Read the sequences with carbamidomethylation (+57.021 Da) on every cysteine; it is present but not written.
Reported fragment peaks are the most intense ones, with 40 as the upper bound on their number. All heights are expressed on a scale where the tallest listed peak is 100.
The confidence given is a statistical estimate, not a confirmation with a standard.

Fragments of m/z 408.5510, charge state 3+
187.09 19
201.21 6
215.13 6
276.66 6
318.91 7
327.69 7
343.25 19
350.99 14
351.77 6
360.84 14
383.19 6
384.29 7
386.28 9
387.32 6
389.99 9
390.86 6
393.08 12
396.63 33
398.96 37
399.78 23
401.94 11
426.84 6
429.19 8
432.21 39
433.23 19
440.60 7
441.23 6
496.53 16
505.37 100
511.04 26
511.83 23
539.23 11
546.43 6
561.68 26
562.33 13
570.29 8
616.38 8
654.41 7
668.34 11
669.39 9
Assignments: y5 at 654.41; y5++ at 327.69; y9++ at 505.37; y10++ at 561.68; b2 at 215.13; b6 at 570.29; b6-H2O++ at 276.66; a2 at 187.09; b7++ or a3 at 343.25; y4 or b10++ at 539.23
Candidates, best first: {"TIRAGADQTYK": "very high, 99%"}
Molecular formula: C52H86N16O18 | Cleavages seen: 3 of 10 | Protein: tRNA nuclease WapA (wapA, Q07833) | Protein's organism: Bacillus subtilis | Measured neutral mass: 1222.631 Da | Residues the ladder does not order: R3-A6, D7-K11

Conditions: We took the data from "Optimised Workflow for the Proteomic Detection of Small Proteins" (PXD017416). Origin (species): Bacillus subtilis subsp. subtilis str. 168. Sample conditions: strain: 168 trp+; material: cells (intracellular proteins); extract: Lys-C digest; method: LTQ Orbitrap Elite, CID. These are CID spectra. Expect fragment mass errors of up to 0.5 m/z.